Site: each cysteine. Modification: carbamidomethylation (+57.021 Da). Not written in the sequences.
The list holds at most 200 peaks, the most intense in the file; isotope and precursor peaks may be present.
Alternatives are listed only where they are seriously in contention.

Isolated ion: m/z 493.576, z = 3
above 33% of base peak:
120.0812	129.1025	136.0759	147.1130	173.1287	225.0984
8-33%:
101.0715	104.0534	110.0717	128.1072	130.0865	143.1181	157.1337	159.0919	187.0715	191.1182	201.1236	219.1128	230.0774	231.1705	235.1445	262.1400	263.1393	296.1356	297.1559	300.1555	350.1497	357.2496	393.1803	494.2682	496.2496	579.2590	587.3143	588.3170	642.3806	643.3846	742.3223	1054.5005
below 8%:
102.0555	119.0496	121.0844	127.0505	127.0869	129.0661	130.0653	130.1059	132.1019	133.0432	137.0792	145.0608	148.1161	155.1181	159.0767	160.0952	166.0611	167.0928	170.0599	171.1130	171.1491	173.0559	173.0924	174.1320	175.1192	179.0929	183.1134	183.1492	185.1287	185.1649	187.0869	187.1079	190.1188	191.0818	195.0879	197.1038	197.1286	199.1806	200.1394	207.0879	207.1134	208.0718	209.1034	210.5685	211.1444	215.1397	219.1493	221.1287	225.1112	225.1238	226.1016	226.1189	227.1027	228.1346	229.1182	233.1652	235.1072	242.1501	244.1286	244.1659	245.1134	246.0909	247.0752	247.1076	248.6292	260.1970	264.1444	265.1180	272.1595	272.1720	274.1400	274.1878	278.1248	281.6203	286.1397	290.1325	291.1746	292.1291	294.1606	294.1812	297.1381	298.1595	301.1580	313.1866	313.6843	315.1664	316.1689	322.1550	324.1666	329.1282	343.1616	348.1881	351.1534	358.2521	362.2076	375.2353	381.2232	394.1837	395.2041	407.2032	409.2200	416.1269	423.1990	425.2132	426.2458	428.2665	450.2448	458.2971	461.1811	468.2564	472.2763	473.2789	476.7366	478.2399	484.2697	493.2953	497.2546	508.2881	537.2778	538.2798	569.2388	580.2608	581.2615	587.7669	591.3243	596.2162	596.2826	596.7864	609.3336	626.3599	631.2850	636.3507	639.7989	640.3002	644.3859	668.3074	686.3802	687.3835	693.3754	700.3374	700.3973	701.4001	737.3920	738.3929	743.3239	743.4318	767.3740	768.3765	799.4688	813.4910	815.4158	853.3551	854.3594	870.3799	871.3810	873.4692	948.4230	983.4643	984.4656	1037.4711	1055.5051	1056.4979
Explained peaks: 147.1130 = y1, 262.1400 = y2, 393.1803 = y3, 579.2590 = y4, 290.1325 = y4^2, 742.3223 = y5, 870.3799 = y6, 983.4643 = y7, 1054.5005 = y8, 596.2826 = y9^2, 639.7989 = y10^2, 201.1236 = b2, 425.2132 = b4, 496.2496 = b5, 248.6292 = b5^2, 609.3336 = b6, 737.3920 = b7, 129.1025 = y1-18, 130.0865 = y1-17, 244.1286 = y2-18, 245.1134 = y2-17, 281.6203 = y4-17^2, 853.3551 = y6-17, 1037.4711 = y8-17, 587.7669 = y9-17^2, 631.2850 = y10-17^2, 183.1134 = b2-18, 407.2032 = b4-18, 478.2399 = b5-18, 591.3243 = b6-18, 173.1287 = a2, 468.2564 = a5, 157.1337 = internal AL-28, 185.1287 = internal AL, 187.1079 = internal VS, 197.1038 = internal SH-28, 207.0879 = internal SH-18, 209.1034 = internal HA, 225.0984 = internal SH, 242.1501 = internal LQ, 247.0752 = internal MD, 278.1248 = internal SHA-18, 292.1291 = internal QY, 296.1356 = internal SHA, 313.1866 = internal ALQ, 322.1550 = internal YW-28, 324.1666 = internal VSH, 350.1497 = internal YW, 395.2041 = internal VSHA, 409.2200 = internal SHAL, 450.2448 = internal HALQ, 596.2162 = internal YWMD, 101.0715 = imm. Q, 104.0534 = imm. M, 110.0717 = imm. H, 136.0759 = imm. Y, 159.0919 = imm. W, 130.1059 = y1-18 13C, 137.0792 = imm. Y 13C, 148.1161 = y1 13C, 160.0952 = imm. W 13C, 174.1320 = a2 13C, 226.1016 = internal SH 13C, 297.1381 = internal SHA 13C, 351.1534 = internal YW 13C, 394.1837 = y3 13C, 497.2546 = b5 13C, 580.2608 = y4 13C, 581.2615 = y4 13C2, 596.7864 = y9^2 13C, 640.3002 = y10^2 13C, 738.3929 = b7 13C, 743.3239 = y5 13C, 854.3594 = y6-17 13C, 871.3810 = y6 13C, 984.4656 = y7 13C, 1055.5051 = y8 13C
Proposed peptides:
1. TVSHALQYWMDK (prob. 99%)
Chemical formula: C67H99N17O19S; Calculated monoisotopic mass: 1477.7024 Da; Cleavages seen: 10 of 11; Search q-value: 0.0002; Order not shown by the fragments: T1-V2
Probable co-eluting peptide: GDGLGLDPIK (2+, m/z 492.77): 173.0559 = b2, 230.0774 = b3, 260.1970 = y2, 343.1616 = b4, 357.2496 = y3, 472.2763 = y4, 642.3806 = y6

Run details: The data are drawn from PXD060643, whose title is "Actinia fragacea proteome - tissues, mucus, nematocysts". The sample comes from Actinia fragacea. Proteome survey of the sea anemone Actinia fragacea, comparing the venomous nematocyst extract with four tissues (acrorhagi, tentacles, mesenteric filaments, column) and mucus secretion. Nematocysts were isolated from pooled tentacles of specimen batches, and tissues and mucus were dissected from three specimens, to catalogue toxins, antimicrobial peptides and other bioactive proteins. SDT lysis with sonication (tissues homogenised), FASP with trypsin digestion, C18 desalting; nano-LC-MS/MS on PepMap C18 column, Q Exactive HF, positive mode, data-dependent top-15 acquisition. Sample conditions: extract: SDT buffer protein extract, trypsin digest. Cleaved with trypsin. Spectra from Q Exactive HF, fragmentation method HCD.